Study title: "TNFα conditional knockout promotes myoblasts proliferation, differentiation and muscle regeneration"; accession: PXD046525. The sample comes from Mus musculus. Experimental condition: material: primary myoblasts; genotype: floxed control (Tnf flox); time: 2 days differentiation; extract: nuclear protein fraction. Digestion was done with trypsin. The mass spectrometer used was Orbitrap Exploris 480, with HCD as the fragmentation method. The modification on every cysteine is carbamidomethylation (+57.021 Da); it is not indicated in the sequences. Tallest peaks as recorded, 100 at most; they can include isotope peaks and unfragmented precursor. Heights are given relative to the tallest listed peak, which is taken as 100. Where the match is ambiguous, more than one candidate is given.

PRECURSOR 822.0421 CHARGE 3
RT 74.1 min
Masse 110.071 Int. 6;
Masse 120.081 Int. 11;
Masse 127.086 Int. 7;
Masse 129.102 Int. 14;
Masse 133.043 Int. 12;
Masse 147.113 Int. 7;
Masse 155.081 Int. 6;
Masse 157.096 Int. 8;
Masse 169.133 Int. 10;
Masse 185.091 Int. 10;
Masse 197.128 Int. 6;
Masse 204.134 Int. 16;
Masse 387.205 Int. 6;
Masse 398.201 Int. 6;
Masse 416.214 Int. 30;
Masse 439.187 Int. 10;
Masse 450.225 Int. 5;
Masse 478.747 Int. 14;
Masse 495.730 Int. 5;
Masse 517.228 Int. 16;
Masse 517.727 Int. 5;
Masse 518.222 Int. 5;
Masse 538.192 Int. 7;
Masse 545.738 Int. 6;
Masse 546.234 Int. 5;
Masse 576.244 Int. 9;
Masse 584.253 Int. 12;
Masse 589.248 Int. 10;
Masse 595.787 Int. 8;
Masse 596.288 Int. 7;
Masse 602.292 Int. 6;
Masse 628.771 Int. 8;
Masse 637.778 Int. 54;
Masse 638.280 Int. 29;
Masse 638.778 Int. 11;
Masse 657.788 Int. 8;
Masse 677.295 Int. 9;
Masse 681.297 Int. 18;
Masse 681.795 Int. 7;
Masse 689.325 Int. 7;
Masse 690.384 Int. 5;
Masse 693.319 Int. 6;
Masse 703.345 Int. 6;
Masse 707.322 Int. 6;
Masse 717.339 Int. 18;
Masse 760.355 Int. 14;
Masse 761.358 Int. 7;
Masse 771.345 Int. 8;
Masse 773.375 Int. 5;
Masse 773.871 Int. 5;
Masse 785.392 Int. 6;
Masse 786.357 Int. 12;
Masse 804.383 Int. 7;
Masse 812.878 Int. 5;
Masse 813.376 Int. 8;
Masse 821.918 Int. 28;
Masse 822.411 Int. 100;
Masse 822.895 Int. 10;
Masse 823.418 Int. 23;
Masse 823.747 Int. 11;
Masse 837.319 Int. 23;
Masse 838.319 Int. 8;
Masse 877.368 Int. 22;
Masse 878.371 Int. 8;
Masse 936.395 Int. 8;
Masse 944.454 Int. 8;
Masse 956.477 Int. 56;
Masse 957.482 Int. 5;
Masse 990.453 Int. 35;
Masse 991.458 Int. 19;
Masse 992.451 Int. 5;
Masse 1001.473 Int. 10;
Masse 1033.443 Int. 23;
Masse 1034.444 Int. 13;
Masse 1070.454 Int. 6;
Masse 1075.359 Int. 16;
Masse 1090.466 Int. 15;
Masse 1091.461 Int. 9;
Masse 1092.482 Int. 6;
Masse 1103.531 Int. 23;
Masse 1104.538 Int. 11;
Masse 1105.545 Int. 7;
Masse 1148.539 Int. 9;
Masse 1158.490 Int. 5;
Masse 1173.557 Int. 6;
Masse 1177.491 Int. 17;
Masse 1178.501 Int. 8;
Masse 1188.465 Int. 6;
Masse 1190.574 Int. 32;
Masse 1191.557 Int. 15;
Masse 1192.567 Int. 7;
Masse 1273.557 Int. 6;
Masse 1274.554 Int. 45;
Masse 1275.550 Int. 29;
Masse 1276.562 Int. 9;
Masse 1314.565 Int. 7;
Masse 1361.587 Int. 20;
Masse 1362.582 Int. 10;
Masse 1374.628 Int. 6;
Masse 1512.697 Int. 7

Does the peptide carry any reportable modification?
Yes, namely deamidation on N19.

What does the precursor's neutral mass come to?
2463.104 Da [(m/z − 1.00728) × 3].

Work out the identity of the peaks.
127.086 is internal GP-CO, 129.102 is y1-H2O, 133.043 is imm C(cam), 147.113 is y1, 155.081 is internal GP, 157.096 is internal SP-CO, 169.133 is internal PV-CO, 185.091 is internal SP, 197.128 is internal PV, 204.134 is y2, 387.205 is internal LCL, 398.201 is y4-H2O, 416.214 is y4, 439.187 is b6++, 495.730 is b7++, 517.228 is y9++, 517.727 is y9++ isotope, 545.738 is y10++, 576.244 is y5, 589.248 is y11++, 595.787 is b9++, 596.288 is b9++ isotope, 628.771 is y12-H2O++, 637.778 is y12++, 638.280 is y12++ isotope, 638.778 is y12++ 2nd isotope, 677.295 is y6, 681.297 is y13++, 681.795 is y13++ isotope, 717.339 is b5, 837.319 is y7, 838.319 is y7 isotope, 877.368 is b6, 878.371 is b6 isotope, 936.395 is y8, 990.453 is b7, 991.458 is b7 isotope, 1033.443 is y9, 1034.444 is y9 isotope, 1090.466 is y10, 1091.461 is y10 isotope, 1103.531 is b8, 1104.538 is b8 isotope, 1105.545 is b8 2nd isotope, 1173.557 is b9-NH3, 1177.491 is y11, 1178.501 is y11 isotope, 1190.574 is b9, 1274.554 is y12, 1275.550 is y12 isotope, 1276.562 is y12 2nd isotope, 1361.587 is y13, 1362.582 is y13 isotope

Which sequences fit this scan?
KCEWLCLLSPSGPVCTCPN[Deamidated]GK (98%)

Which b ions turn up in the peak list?
b5, b6, b7, b8 and b9.

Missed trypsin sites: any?
1; cleavage was missed after K1.

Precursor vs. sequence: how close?
The theoretical m/z is 822.0424, which gives an error of -0.4 ppm.